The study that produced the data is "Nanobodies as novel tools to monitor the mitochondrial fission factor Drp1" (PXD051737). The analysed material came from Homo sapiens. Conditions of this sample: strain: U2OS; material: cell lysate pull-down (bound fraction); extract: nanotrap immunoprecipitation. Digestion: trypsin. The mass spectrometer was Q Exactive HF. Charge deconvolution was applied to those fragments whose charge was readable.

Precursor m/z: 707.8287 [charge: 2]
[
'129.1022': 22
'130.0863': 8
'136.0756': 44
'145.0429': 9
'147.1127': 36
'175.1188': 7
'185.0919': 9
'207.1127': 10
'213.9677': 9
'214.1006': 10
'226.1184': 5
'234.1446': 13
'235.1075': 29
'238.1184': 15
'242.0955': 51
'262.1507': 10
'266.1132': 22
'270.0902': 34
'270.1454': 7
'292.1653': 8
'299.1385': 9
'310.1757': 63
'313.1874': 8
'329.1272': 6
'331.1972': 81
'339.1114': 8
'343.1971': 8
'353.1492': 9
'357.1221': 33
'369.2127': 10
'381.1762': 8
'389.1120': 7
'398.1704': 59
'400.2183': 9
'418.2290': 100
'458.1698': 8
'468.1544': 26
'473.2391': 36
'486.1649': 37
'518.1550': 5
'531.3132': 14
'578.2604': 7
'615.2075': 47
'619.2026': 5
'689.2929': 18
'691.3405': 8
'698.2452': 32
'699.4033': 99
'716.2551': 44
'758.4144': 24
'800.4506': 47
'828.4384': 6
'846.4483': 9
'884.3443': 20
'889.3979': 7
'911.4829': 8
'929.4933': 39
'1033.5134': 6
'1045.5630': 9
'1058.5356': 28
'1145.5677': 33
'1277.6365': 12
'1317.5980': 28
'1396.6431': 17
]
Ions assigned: y1+ +K = 147.1127; y2+ +S = 234.1446; y3+ +P = 331.1972; y4+ +S = 418.2290; y7+ +RSP = 758.4144; b4+ = 398.1704; y1-H2O+ = 129.1022; y1-NH3+ = 130.0863; y3-H2O+ = 313.1874; y4-H2O+ = 400.2183
Assignment: GNEPGSDRSPSPSK, probable, 90%
Mods: none; Monoisotopic mass: 1413.6484 Da; Precursor error: -3.9 ppm; Share of listed intensity explained: 25%; Backbone bonds with an ion: 6 of 13; Protein: Regulation of nuclear pre-mRNA domain-containing protein 2 (RPRD2, Q5VT52); Observed mass: 1413.643 Da; Residues whose order the peaks leave open: G1-P4, G5-D7, R8-P10